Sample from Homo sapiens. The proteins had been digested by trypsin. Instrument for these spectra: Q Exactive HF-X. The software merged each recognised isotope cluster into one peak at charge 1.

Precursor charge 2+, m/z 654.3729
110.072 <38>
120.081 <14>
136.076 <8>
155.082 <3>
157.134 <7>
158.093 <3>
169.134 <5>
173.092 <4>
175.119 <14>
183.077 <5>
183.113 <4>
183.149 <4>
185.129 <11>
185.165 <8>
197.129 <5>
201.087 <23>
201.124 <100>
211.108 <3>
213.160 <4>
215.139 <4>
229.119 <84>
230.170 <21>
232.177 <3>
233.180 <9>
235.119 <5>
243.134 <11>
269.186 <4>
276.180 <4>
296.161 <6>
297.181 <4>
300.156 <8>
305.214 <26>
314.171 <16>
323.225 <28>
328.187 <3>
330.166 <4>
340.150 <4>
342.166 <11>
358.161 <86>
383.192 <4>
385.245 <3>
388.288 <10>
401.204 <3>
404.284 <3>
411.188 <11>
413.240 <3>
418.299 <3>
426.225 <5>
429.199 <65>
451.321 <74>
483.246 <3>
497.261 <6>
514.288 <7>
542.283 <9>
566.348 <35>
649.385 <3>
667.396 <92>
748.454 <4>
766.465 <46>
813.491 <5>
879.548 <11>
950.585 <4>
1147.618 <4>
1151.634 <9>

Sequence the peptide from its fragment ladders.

Precursor m/z = 654.3729, charge = 2+, neutral mass = 1306.731 Da.

Beginning at water plus a proton (19.018), read the y ions from the C-terminus:
y1 451.321: +432.303 = K(+304.21)
y2 566.348: +115.027 = D
y3 667.396: +101.048 = T
y4 766.465: +99.069 = V
y5 879.548: +113.083 = L/I
y6 950.585: +71.037 = A
Subtract the last y ion from the whole peptide (MH+): 357.15 = an open gap

Reading the b ions from the N-terminus, with a proton (1.007) as the start:
b2 229.119: +228.112 = possibly D + L/I, or E + V, or M + P
b3 358.161: +129.042 = E
b4 429.199: +71.038 = A
b5 542.283: +113.084 = L/I

What the steps support is (228.112 Da)EALVTDK[+304.2071]; they leave the rest open. Leu and Ile weigh the same, so both are written L.

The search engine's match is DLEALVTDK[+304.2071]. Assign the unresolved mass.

228.112 = DL (calculated 228.111)
Calculated mass 1306.730 Da; observed 1306.731 Da.

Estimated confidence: 99%
Fragment ions:
internal-AL-CO: 157.134
internal-EA-CO: 173.092
internal-EA-H2O: 183.077
internal-AL: 185.129
internal-LV-CO: 185.165
internal-EA: 201.087
a2: 201.124
b2-H2O: 211.108
internal-LV: 213.160
internal-LE-CO: 215.139
b2: 229.119
internal-LE: 243.134
internal-LEA-H2O: 296.161
cleaved tag: 305.214
internal-LEA: 314.171
a3: 330.166
b3-H2O: 340.150
b3: 358.161
internal-ALVT: 385.245
a4: 401.204
b4-H2O: 411.188
internal-EALV: 413.240
b4: 429.199
y1: 451.321
a5: 514.288
b5: 542.283
y2: 566.348
y3-H2O: 649.385
y3: 667.396
y4-H2O: 748.454
y4: 766.465
y5: 879.548
y6: 950.585